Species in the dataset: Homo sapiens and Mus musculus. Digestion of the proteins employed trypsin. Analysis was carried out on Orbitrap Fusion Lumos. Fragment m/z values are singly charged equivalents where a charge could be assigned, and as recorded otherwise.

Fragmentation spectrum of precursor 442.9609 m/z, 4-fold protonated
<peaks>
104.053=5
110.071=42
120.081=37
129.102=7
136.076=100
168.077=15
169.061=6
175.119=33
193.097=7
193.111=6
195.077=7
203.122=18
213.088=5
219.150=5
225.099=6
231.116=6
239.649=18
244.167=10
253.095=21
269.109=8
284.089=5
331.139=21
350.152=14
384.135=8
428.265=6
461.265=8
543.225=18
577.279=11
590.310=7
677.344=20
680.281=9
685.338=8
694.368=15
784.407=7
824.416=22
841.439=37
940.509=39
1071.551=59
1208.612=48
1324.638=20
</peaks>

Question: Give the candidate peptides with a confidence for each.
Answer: QGYPDHMVFSEFRR [very strong]

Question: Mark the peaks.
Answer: 104.053 -> imm M, 110.071 -> imm H, 120.081 -> imm F, 136.076 -> imm Y, 168.077 -> b2-H2O, 169.061 -> b2-NH3, 175.119 -> y1, 203.122 -> MV-CO internal, 213.088 -> PD internal, 225.099 -> DH-CO internal, 231.116 -> MV internal, 239.649 -> y3²⁺, 253.095 -> DH internal, 269.109 -> HM internal, 331.139 -> b3-H2O, 350.152 -> PDH internal, 384.135 -> DHM internal, 461.265 -> y3-NH3, 543.225 -> b5-H2O, 590.310 -> y4-NH3, 677.344 -> y5-NH3, 680.281 -> b6-H2O, 694.368 -> y5, 824.416 -> y6-NH3, 841.439 -> y6, 940.509 -> y7, 1071.551 -> y8, 1208.612 -> y9

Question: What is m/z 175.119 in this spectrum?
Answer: The signal at m/z 175.119 corresponds to y1, namely the last residue (R), charge 1+.

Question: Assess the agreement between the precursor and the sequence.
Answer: The expected m/z is 442.9611, making the error -0.4 ppm.

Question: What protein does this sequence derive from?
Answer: Unconventional myosin-XVIIIa (MYO18A, Q92614, Homo sapiens), residues 1110 to 1123 (shared; other genes: 1).